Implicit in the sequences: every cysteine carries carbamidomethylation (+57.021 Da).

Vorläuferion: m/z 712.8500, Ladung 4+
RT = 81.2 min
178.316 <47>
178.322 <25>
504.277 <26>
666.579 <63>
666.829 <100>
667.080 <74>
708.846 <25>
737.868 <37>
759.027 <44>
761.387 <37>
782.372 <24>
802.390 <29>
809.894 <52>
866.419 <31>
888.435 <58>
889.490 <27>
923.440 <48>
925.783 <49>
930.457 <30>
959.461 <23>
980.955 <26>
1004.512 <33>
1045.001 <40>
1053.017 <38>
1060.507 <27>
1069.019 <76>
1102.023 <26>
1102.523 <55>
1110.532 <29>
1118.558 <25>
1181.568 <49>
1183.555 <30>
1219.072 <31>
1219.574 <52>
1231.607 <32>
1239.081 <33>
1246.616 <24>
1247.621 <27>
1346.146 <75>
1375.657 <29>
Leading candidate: GQPLAYNKDNQEDKEPLFDAADTLR, probability 99%
Modifications: none
Monoisotopic mass: 2847.3675 Da
Mass error: +1.2 ppm
Matched intensity: 79%
Backbone bonds with an ion: 15 of 24
Observed mass: 2847.371 Da
Order not fixed by the main ion series: P3-L4, Y6-N7, D13-K14, E15-D19, T23-L24
Labelled peaks: 504.28 y4, 1247.62 y11, 1053.02 y18²⁺, 888.44 y23³⁺, 666.58 y23⁴⁺, 1231.61 z11, 737.87 z13²⁺, 802.39 z14²⁺, 866.42 z15²⁺, 923.44 z16²⁺, 980.96 z17²⁺, 1045.00 z18²⁺, 1183.56 z20²⁺, 1219.07 z21²⁺, 925.78 z24³⁺, 1102.02 b19²⁺, 782.37 b21³⁺, 889.49 c8, 1004.51 c9, 1118.56 c10, 1246.62 c11, 1375.66 c12, 809.89 c14²⁺, 1110.53 c19²⁺, 1181.57 c21²⁺, 1239.08 c22²⁺, 1346.15 c24²⁺, 666.83 y23⁴⁺ isotope, 667.08 y23⁴⁺ 2nd isotope, 1102.52 b19²⁺ isotope, 1219.57 z21²⁺ isotope

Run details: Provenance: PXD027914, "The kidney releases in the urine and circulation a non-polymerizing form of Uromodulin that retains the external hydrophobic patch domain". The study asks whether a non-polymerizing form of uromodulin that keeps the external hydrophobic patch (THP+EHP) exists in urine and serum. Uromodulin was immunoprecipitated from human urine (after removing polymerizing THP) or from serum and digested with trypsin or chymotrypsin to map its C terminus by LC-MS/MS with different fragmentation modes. Sample details: organism: Homo sapiens; method: Orbitrap Fusion Lumos, trypsin digest, EThcD. Digestion enzyme: trypsin. Ion dissociation was performed by EThcD.